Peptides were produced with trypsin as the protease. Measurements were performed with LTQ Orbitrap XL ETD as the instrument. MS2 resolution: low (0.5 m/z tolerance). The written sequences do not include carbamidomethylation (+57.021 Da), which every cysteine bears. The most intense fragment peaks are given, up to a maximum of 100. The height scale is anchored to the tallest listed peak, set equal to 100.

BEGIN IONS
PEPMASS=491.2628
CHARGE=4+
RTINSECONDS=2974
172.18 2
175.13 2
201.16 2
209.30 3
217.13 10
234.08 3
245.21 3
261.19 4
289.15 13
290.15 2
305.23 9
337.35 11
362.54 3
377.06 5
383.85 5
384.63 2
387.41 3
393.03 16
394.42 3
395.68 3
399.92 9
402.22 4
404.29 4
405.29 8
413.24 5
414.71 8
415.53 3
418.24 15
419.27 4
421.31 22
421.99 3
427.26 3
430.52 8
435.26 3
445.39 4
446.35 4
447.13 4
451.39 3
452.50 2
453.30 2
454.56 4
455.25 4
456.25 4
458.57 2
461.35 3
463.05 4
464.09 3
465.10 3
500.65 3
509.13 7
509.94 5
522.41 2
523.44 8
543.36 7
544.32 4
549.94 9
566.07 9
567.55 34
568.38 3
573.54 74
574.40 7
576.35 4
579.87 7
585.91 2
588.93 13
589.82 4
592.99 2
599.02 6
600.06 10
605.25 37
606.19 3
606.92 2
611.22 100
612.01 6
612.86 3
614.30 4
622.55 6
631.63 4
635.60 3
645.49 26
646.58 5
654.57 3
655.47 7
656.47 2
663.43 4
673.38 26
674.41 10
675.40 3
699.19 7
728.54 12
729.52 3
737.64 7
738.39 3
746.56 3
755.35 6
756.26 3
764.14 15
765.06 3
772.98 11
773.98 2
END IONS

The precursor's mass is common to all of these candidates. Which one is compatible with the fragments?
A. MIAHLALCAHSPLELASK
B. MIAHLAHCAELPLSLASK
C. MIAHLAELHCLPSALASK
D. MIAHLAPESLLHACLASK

C
Looking at matched b and y ions, we get 20 for A, 20 for B, 29 for C and 17 for D.

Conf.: confident, 99%
Ions assigned: 217.13 [a2 or y2-NH3] | 234.08 [y2] | 305.23 [y3] | 337.35 [y7 2+] | 393.03 [b10 3+] | 399.92 [y11 3+] | 418.24 [y4] | 419.27 [y4 M+1] | 549.94 [y15 3+] | 567.55 [y16-H2O 3+] | 573.54 [y16 3+] | 576.35 [y6] | 588.93 [b10 2+] | 611.22 [y17 3+] | 645.49 [b11 2+] | 673.38 [y7] | 674.41 [y7 M+1] | 728.54 [b13-H2O 2+] | 764.14 [b14-H2O 2+] | 772.98 [b14 2+]